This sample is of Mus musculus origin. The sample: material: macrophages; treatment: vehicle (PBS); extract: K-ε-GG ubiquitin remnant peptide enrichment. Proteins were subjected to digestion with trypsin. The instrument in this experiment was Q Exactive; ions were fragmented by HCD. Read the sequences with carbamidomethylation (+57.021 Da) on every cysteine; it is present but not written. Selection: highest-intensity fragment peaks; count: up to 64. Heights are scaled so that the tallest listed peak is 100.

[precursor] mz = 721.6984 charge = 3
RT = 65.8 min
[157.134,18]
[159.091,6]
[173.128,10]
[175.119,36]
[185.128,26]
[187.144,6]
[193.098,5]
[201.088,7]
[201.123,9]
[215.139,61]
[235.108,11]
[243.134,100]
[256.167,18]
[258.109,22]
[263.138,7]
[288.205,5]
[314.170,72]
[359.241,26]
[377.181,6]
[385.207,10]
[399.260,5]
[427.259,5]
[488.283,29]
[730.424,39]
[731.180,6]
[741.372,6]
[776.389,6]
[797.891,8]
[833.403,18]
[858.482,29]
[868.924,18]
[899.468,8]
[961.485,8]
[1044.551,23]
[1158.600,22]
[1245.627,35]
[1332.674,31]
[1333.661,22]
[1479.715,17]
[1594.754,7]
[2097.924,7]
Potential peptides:
#1 LEALAADFSSNWQK[GG]EAIR | 99%
PTMs: a diglycine remnant of ubiquitin on K14
Formula: C95H147N27O31
Mass error: -1.0 ppm
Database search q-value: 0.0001
Measured neutral mass: 2162.073 Da
Order taken from the database: L1-E2
Peak annotations: 157.134 -> internal AL-CO; 159.091 -> imm W; 175.119 -> y1; 185.128 -> internal AL; 201.088 -> internal EA; 215.139 -> a2; 235.108 -> internal FS; 243.134 -> b2; 256.167 -> internal ALA; 258.109 -> internal AAD; 288.205 -> y2; 314.170 -> b3; 359.241 -> y3; 385.207 -> internal EALA; 399.260 -> a4; 427.259 -> b4; 488.283 -> y4; 730.424 -> y5; 797.891 -> y12^2; 833.403 -> y13^2; 858.482 -> y6; 868.924 -> y14^2; 1044.551 -> y7; 1158.600 -> y8; 1245.627 -> y9; 1332.674 -> y10; 1479.715 -> y11; 1594.754 -> y12